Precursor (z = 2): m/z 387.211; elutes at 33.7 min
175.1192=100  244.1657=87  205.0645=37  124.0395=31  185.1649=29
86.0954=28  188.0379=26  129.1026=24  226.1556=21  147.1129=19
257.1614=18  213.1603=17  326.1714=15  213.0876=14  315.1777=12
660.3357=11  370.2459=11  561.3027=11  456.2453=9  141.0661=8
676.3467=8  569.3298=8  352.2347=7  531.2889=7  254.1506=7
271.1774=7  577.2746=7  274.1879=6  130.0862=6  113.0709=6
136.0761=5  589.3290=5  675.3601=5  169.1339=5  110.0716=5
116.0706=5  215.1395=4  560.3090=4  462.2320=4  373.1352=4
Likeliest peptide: SPTEAIR - good
Mods: none
Calculated monoisotopic mass: 772.4079 Da
Matched intensity: 22%
Bonds covered: 2 of 6
Observed mass: 772.407 Da
Residues whose order the peaks leave open: S1-P2, T3-I6
Explained peaks:
175.1192=100[y1+]  244.1657=87[unknown]  205.0645=37[unknown]  124.0395=31[unknown]  185.1649=29[unknown]
86.0954=28[imm. L/I]  188.0379=26[unknown]  129.1026=24[unknown]  226.1556=21[unknown]  147.1129=19[unknown]
257.1614=18[unknown]  213.1603=17[unknown]  326.1714=15[unknown]  213.0876=14[unknown]  315.1777=12[unknown]
660.3357=11[unknown]  370.2459=11[unknown]  561.3027=11[unknown]  456.2453=9[unknown]  141.0661=8[unknown]
676.3467=8[unknown]  569.3298=8[unknown]  352.2347=7[unknown]  531.2889=7[unknown]  254.1506=7[unknown]
271.1774=7[y2-NH3+]  577.2746=7[unknown]  274.1879=6[unknown]  130.0862=6[unknown]  113.0709=6[unknown]
136.0761=5[unknown]  589.3290=5[y5+]  675.3601=5[unknown]  169.1339=5[unknown]  110.0716=5[unknown]
116.0706=5[unknown]  215.1395=4[unknown]  560.3090=4[unknown]  462.2320=4[unknown]  373.1352=4[unknown]

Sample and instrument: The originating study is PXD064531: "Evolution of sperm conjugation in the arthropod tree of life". Recorded for this sample: organism: Cuerna striata; material: spermatostyles (pooled from several males); extract: SDS-PAGE gel slice, in-gel tryptic digest; fraction: gel slice 3. Digestion enzyme: trypsin. Mass spectrometer used: Orbitrap Fusion Lumos.